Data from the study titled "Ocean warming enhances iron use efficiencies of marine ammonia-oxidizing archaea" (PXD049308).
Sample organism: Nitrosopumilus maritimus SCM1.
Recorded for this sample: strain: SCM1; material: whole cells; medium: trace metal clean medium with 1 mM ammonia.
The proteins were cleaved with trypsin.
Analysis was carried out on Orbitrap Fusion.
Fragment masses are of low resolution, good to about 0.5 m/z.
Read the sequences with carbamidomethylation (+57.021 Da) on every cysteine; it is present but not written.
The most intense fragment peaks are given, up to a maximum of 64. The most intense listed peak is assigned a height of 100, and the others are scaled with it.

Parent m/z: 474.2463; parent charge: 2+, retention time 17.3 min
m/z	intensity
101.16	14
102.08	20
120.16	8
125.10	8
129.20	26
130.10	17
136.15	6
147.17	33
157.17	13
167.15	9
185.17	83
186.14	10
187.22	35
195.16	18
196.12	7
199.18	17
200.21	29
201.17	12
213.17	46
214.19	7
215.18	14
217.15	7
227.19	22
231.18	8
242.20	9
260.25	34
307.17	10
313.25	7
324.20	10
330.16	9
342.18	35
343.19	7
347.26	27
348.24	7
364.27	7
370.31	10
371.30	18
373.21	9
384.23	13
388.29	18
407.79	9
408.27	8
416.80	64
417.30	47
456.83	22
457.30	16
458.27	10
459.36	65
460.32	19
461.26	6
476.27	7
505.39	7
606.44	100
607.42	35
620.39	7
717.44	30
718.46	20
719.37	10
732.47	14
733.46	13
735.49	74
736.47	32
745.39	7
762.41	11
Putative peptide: DPEFAQLK [very high]
PTMs: none | Theoretical neutral mass: 946.4760 Da | Matched intensity: 55% | Bonds covered: 7 of 7 | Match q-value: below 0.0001 | Organism: Nitrosopumilus maritimus | Order taken from the database: none
Annotated peaks: 120.16 imm(F) | 129.20 y(1)-H2O | 147.17 y(1) | 185.17 a(2) | 195.16 b(2)-H2O | 213.17 b(2) | 242.20 y(2)-H2O | 260.25 y(2) | 324.20 b(3)-H2O | 342.18 b(3) | 370.31 y(3)-H2O | 371.30 y(3)-NH3 | 388.29 y(3) | 416.80 y(7)(2+) | 459.36 y(4) | 460.32 y(4) 13C | 606.44 y(5) | 607.42 y(5) 13C | 735.49 y(6) | 736.47 y(6) 13C